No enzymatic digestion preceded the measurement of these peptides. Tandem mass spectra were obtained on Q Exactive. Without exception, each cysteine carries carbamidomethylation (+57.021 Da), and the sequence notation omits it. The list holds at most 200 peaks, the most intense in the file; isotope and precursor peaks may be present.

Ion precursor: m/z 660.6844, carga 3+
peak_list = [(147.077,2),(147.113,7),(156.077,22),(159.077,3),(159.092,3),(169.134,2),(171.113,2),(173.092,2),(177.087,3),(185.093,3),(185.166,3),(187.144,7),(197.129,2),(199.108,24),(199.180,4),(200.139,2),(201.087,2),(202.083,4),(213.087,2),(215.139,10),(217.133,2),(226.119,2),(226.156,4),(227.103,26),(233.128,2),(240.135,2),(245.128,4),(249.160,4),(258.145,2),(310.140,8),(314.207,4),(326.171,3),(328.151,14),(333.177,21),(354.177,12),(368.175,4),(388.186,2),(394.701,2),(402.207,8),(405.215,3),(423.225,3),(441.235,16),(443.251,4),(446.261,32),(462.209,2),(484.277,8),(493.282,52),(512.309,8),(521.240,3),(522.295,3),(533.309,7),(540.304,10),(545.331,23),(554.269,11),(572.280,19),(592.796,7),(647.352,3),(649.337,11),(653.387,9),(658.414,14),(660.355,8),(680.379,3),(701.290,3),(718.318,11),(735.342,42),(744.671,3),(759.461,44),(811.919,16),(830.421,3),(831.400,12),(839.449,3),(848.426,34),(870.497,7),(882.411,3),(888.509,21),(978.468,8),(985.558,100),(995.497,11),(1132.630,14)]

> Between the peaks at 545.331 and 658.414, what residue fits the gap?
It works out to 113.083, which fits leucine or isoleucine (L/I) (residue mass 113.084).

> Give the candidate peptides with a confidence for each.
NSNKQYLFPETLVIGEK
How sure: near certain, 99%

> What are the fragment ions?
147.11: y1, 333.18: y3, 446.26: y4, 545.33: y5, 658.41: y6, 759.46: y7, 888.51: y8, 985.56: y9, 493.28: y9^2, 1132.63: y10, 202.08: b2, 572.28: b5, 735.34: b6, 368.18: b6^2, 848.43: b7, 995.50: b8, 258.15: y2-H2O, 870.50: y8-H2O, 484.28: y9-H2O^2, 554.27: b5-H2O, 718.32: b6-NH3, 830.42: b7-H2O, 831.40: b7-NH3, 978.47: b8-NH3, 171.11: int. IG, 187.14: int. TL-CO, 197.13: int. TL-H2O, 199.11: int. PE-CO, 215.14: int. TL, 217.13: int. FP-CO, 227.10: int. PE, 245.13: int. FP, 310.14: int. PET-H2O, 314.21: int. TLV, 328.15: int. PET, 405.22: int. QYL, 441.24: int. PETL, 443.25: int. ETLV, 533.31: int. KQYL, 540.30: int. PETLV, 653.39: int. PETLVI

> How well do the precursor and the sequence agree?
Theoretical m/z 660.6861; mass error -2.5 ppm.

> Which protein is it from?
Alpha-1,6-mannosyl-glycoprotein 2-beta-N-acetylglucosaminyltransferase (Mgat2, Q921V5, Mus musculus), residues 395 to 411.

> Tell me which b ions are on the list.
b2, b5, b6, b7 and b8.